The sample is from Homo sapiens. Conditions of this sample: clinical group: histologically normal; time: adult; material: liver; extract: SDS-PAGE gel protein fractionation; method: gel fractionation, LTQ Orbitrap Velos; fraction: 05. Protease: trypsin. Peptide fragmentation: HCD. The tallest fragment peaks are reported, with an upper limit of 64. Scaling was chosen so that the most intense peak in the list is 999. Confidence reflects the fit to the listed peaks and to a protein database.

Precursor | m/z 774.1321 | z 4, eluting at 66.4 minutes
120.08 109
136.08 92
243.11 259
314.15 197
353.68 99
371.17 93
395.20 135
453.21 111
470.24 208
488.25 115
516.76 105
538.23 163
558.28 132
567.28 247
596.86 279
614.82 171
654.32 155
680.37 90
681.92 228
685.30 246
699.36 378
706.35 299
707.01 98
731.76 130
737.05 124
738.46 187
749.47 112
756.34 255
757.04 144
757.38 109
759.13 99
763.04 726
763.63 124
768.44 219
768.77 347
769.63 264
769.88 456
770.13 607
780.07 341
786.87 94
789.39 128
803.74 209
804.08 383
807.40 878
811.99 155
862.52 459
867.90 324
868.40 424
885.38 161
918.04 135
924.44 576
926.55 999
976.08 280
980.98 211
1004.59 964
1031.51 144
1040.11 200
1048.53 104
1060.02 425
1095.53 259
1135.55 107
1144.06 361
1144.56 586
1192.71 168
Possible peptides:
1) SRGIYETPAGTILYHAHLDIEAFTM(ox)DR (99%)
Monoisotopic mass: 3092.5026 Da
Error: -1.1 ppm
Intensity explained: 63%
Bond coverage: 13 of 26
From protein: Argininosuccinate synthase (ASS1, P00966)
Organism: Homo sapiens
Observed mass: 3092.499 Da
Residues whose order the peaks leave open: S1-E6, Y14-D19, T24-R27
Fragment matches: 120.08 (immonium F); 136.08 (immonium Y); 353.68 (b6²⁺); 395.20 (b7-H2O²⁺); 488.25 (b9²⁺); 516.76 (b10²⁺); 538.23 (y4); 558.28 (b11-H2O²⁺); 567.28 (b11²⁺); 614.82 (b12-H2O²⁺); 654.32 (y16³⁺); 680.37 (b13²⁺); 685.30 (y5); 699.36 (b19³⁺); 706.35 (b6); 707.01 (y18³⁺); 737.05 (b20³⁺); 756.34 (y6); 763.04 (y20³⁺); 769.63 (precursor-H2O⁴⁺); 769.88 (precursor-NH3⁴⁺); 770.13 (precursor-NH3⁴⁺ 13C); 780.07 (b21³⁺); 789.39 (b7-H2O); 803.74 (b22³⁺); 804.08 (b22³⁺ 13C); 807.40 (b7); 867.90 (y14²⁺); 868.40 (y14²⁺ 13C); 885.38 (y7); 924.44 (y15²⁺); 980.98 (y16²⁺); 1031.51 (y17²⁺); 1048.53 (b19²⁺); 1060.02 (y18²⁺); 1095.53 (y19²⁺); 1135.55 (y20-NH3²⁺); 1144.06 (y20²⁺); 1144.56 (y20²⁺ 13C)